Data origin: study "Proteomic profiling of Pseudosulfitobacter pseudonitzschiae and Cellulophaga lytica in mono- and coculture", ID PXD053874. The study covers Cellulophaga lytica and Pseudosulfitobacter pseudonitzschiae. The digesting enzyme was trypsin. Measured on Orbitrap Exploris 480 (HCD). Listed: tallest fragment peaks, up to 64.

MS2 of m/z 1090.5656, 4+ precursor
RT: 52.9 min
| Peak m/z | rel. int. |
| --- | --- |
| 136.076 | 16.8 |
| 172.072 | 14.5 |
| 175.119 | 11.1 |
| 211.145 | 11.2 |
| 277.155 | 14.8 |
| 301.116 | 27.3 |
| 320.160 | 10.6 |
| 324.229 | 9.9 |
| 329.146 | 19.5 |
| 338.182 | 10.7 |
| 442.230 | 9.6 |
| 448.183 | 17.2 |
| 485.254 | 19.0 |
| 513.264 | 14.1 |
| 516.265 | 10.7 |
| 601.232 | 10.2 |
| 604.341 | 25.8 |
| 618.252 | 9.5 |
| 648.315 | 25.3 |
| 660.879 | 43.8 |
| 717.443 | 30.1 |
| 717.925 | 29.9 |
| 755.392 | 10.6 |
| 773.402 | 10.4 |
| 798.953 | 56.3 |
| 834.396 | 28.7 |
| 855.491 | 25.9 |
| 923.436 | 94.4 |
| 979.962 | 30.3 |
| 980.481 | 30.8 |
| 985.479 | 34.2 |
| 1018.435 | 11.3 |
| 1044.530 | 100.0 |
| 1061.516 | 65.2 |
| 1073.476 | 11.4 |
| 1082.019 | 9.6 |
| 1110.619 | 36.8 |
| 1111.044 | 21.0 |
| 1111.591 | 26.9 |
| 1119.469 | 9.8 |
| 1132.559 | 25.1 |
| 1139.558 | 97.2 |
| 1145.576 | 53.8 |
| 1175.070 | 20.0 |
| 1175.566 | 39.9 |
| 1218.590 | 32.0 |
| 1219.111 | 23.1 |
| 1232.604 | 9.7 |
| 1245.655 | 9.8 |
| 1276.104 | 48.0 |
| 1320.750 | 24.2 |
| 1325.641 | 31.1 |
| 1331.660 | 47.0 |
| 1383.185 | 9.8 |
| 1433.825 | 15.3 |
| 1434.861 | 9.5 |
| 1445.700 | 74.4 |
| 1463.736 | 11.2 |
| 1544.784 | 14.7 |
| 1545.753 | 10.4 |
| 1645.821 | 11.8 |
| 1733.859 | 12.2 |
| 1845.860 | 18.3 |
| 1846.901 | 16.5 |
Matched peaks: 136.076 immonium Y | 175.119 y1 | 211.145 internal-LP | 277.155 internal-IY | 320.160 internal-GVY | 324.229 internal-LPI | 329.146 b3 | 442.230 b4 | 513.264 b5 | 516.265 y4 | 601.232 internal-PMQDE | 604.341 b11 2+ | 660.879 b12 2+ | 755.392 b7 | 773.402 y6 | 798.953 b14 2+ | 855.491 b15 2+ | 923.436 y15 2+ | 979.962 y16 2+ | 985.479 y8 | 1061.516 y17 2+ | 1110.619 b10 | 1111.044 y18 2+ | 1132.559 y9 | 1139.558 y19 2+ | 1175.070 y20 2+ | 1175.566 y20 2+ 13C | 1218.590 y21 2+ | 1245.655 y10 | 1276.104 y22 2+ | 1320.750 b12 | 1325.641 y23 2+ | 1433.825 b13 | 1463.736 y25 2+ | 1845.860 y15
Plausible peptides:
  AQEIAIENKLPIIYLVDSAGVYLPMQDEIFPDKEHFGR: secure
Mods: none; Monoisotopic mass: 4358.2297 Da; Error: +0.8 ppm; Matched intensity: 58%; Bond coverage: 24 of 37; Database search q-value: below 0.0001; Protein's organism: Cellulophaga lytica